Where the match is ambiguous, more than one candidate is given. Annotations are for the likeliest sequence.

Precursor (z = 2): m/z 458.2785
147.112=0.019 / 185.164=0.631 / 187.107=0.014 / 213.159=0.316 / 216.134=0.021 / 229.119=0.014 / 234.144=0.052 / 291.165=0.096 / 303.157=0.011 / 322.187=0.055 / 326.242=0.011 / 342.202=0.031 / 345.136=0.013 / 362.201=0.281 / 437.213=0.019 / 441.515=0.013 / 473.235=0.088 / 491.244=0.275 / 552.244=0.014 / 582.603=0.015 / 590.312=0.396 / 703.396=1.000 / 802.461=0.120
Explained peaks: {"y1 +K": 147.112, "y2 +S": 234.144, "y3 +G": 291.165, "y4 +A": 362.201, "y5 +E": 491.244, "y6 +V": 590.312, "y7 +I": 703.396, "y8 +V": 802.461, "b2 +LV": 213.159, "b3 +I": 326.242, "y2-18": 216.134, "y5-18": 473.235, "a2": 185.164, "internal-VE": 229.119, "internal-IVE": 342.202, "internal-EAGS": 345.136}
What it could be:
- LVIVEAGSK (very strong, 99%)
Modified residues: none
Calculated mass: 914.5437 Da
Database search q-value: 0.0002
Observed mass: 914.542 Da

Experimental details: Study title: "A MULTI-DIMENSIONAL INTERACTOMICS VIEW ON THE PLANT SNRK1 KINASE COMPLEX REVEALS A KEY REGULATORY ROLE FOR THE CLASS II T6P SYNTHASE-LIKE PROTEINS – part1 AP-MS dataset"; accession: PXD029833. The specimen is from Arabidopsis thaliana. Proteins were digested with trypsin.